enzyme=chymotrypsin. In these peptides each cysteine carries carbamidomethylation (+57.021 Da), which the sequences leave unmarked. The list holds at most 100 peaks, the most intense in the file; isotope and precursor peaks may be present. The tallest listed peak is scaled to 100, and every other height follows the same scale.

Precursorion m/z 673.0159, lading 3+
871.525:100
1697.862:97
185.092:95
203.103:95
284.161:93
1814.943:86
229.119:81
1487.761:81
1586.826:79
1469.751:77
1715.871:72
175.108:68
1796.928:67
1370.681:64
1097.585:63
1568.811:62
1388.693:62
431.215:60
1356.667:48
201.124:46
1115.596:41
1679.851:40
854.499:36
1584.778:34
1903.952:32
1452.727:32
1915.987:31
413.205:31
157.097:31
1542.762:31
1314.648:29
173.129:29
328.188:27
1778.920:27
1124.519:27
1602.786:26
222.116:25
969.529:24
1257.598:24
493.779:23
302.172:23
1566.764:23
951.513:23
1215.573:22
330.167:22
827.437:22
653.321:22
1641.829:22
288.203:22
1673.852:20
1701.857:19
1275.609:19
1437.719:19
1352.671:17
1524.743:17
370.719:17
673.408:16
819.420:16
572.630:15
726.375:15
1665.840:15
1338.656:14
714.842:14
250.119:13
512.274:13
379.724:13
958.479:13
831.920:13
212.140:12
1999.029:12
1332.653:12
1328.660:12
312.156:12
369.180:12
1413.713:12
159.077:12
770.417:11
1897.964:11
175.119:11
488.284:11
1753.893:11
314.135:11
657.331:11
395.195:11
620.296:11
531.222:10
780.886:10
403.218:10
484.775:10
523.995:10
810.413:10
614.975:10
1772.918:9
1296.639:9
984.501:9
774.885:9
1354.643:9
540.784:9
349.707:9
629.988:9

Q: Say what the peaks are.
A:
  288.203 y2 +RL
  488.284 y4 +AE
  871.525 y7 +RAR
  493.779 y8(2+) +D
  1115.596 y9 +E
  1388.693 y12 +GTD
  1487.761 y13 +V
  1586.826 y14 +V
  1715.871 y15 +E
  572.630 y15(3+)
  1814.943 y16 +V
  1915.987 y17 +T
  203.103 b2 +TT
  302.172 b3 +V
  431.215 b4 +E
  854.499 y7-NH3
  969.529 y8-NH3
  484.775 y8-H2O(2+)
  1097.585 y9-H2O
  1314.648 y11-NH3
  657.331 y11-H2O(2+)
  1370.681 y12-H2O
  1469.751 y13-H2O
  1568.811 y14-H2O
  1697.862 y15-H2O
  1796.928 y16-H2O
  1897.964 y17-H2O
  185.092 b2-H2O
  284.161 b3-H2O
  413.205 b4-H2O
  512.274 b5-H2O
  175.108 a2
  403.218 a4
  157.097 int(VG)
  159.077 int(GT)
  173.129 int(TV-CO)
  201.124 int(TV)
  229.119 int(VE)
  312.156 int(TVE-H2O)
  328.188 int(VEV)
  330.167 int(TVE)

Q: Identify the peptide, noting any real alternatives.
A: {"TTVEVVGTDEDRARAERL": "99%"}